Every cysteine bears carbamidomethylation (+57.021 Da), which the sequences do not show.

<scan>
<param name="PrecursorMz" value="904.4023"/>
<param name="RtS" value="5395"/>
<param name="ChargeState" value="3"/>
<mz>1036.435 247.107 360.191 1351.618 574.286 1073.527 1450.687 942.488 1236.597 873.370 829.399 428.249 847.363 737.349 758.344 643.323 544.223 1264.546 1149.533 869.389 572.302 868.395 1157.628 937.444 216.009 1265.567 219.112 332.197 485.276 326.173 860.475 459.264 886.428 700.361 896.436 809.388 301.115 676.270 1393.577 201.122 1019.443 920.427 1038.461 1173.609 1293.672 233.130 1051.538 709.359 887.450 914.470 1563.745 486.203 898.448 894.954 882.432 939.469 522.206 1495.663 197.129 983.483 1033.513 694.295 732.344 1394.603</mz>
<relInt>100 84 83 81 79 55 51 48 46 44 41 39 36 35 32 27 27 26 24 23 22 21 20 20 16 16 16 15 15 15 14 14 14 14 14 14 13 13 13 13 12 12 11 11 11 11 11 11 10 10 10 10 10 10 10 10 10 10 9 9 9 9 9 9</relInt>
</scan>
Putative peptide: ATPYTCPLDPTTEDIYDDSFFSR [probable]
Monoisotopic mass: 2710.1745 Da; Precursor mass error: +3.9 ppm; Cleavages seen: 9 of 22; Precursor neutral mass: 2710.185 Da
Labelled peaks:
  1036.435 y8
  873.370 y7
  758.344 y6
  643.323 y5
  544.223 int PTTED
  1264.546 y10
  1149.533 y9
  326.173 int PLD
  886.428 b8-H2O
  676.270 b6-H2O
  1393.577 y11
  1019.443 b9
  486.203 int CPLD
  694.295 b6

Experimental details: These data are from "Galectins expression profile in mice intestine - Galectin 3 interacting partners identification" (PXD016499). The biological material was derived from Mus musculus. Conditions of this sample: strain: C57BL/6; material: jejunum enterocytes. Proteins were proteolysed with trypsin. Which fragmentation method? HCD.